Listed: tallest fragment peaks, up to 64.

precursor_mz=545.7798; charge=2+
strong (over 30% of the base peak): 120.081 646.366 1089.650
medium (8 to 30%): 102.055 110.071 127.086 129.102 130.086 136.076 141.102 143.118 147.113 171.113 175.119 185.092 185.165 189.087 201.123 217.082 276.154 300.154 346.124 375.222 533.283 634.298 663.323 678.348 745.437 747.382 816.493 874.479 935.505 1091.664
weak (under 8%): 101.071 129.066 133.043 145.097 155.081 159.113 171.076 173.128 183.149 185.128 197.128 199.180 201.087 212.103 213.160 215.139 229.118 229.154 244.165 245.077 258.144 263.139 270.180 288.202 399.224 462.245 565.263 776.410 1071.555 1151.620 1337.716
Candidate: TDEVLATWR
Certainty: 99%
Modified residues: none; Precursor error: -0.4 ppm; Share of listed intensity explained: 27%; Observed mass: 1089.545 Da
Labelled peaks: 175.119 [y1+], 462.245 [y3+], 533.283 [y4+], 646.366 [y5+], 745.437 [y6+], 874.479 [y7+], 217.082 [b2+], 346.124 [b3+], 189.087 [a2+], 102.055 [imm. E]

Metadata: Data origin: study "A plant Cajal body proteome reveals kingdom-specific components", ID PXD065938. The sample was obtained from Nicotiana benthamiana. Formaldehyde-fixed leaves; FANS then FAPS of CoilinA-GFP particles, ultracentrifugation; or TurboID biotin labelling with streptavidin enrichment. SDS-PAGE in-gel digestion, C18 StageTips; nanoLC-MS/MS on Exploris 480 (top20 HCD) or Q Exactive HF (top7). Digestion was done with trypsin. The software merged each recognised isotope cluster into one peak at charge 1.